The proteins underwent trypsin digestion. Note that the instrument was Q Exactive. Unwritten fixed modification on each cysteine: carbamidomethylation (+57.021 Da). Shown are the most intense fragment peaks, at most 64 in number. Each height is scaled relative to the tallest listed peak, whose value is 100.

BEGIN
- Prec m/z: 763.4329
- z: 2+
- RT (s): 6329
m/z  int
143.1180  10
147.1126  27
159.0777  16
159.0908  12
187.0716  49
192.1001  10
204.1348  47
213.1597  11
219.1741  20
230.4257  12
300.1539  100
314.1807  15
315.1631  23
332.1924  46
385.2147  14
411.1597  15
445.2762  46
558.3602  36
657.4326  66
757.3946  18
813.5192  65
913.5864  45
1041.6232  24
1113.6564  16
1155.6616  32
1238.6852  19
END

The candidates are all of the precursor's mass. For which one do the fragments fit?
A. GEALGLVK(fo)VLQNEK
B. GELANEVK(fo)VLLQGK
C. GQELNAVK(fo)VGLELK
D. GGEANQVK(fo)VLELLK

Candidate B: GELANEVK(fo)VLLQGK.

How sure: 90%
Interpreted peaks:
y1 147.11
a2 159.08
b2 187.07
y2 204.13
internal-VL 213.16
b3 300.15
y3-18 314.18
y3-17 315.16
y3 332.19
y4 445.28
y5 558.36
y6 657.43
y7 813.52
y9 1041.62
y10 1155.66